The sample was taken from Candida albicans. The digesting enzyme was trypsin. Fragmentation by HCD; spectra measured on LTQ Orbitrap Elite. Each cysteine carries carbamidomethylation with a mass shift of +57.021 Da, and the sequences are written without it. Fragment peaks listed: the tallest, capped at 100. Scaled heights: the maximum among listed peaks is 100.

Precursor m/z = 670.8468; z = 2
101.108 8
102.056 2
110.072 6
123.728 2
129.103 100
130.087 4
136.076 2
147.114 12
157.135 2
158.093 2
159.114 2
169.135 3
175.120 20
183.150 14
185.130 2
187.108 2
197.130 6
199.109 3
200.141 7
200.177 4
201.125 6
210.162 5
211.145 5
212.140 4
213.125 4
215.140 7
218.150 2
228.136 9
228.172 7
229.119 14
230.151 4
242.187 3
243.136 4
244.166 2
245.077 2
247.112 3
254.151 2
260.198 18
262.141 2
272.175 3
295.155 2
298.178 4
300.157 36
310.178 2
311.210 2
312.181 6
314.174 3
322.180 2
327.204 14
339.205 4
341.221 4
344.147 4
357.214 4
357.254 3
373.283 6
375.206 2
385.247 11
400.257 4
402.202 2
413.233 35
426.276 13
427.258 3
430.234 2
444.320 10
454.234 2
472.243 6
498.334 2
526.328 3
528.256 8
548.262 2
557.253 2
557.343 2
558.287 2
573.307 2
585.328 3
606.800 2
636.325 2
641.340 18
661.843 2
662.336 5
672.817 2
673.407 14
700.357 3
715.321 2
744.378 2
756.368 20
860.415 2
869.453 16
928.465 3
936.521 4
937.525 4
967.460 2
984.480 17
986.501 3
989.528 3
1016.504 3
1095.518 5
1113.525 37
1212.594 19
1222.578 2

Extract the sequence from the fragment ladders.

Precursor m/z 670.8468, charge 2+, neutral mass 1339.679 Da.

y ions read from the C-terminal end; the starting point is water plus a proton (19.018):
y1 175.120: +156.102 = R
y2 312.181: +137.061 = H
y4 528.256: +216.075 = possibly D + T, or E + S
y5 641.340: +113.084 = L/I
y6 756.368: +115.028 = D
y7 869.453: +113.085 = L/I
y8 984.480: +115.027 = D
y9 1113.525: +129.045 = E
y10 1212.594: +99.069 = V
From the final y ion to the full peptide (MH+): 128.09 = K

b-ion series, N-terminus onward, starting at 1.007 (a proton):
b2 228.172: +227.165 = possibly K + V
b3 357.214: +129.042 = E
b4 472.243: +115.029 = D
b5 585.328: +113.085 = L/I
b6 700.357: +115.029 = D
b8 928.465: +228.108 = possibly D + L/I, or E + V, or M + P
Step from the last b ion to MH+ less water: 394.21 = residues left unassigned

Joining the ladders at b 928.465 and y 528.256: 115.03 = D
Joining the ladders at b 928.465 and y 312.181: 101.05 = T

KVEDIDIDTHR, calculated mass 1339.673 Da, is the peptide that was matched. The steps do not tell L from I, so the letters chosen there are not shown by the ladders.

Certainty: 99%
Annotated peaks: {"175.120": "y1 +R", "312.181": "y2 +H", "528.256": "y4 +DT", "641.340": "y5 +I", "756.368": "y6 +D", "869.453": "y7 +I", "984.480": "y8 +D", "1113.525": "y9 +E", "1212.594": "y10 +V", "606.800": "y10 2+", "228.172": "b2 +KV", "357.214": "b3 +E", "472.243": "b4 +D", "585.328": "b5 +I", "700.357": "b6 +D", "928.465": "b8 +ID", "158.093": "y1-NH3", "295.155": "y2-NH3", "967.460": "y8-NH3", "1095.518": "y9-H2O", "548.262": "y9-H2O 2+", "210.162": "b2-H2O", "211.145": "b2-NH3", "339.205": "b3-H2O", "454.234": "b4-H2O", "101.108": "a1", "200.177": "a2", "661.843": "parent-H2O 2+", "662.336": "parent-NH3 2+", "344.147": "VED internal", "102.056": "immonium E", "110.072": "immonium H"}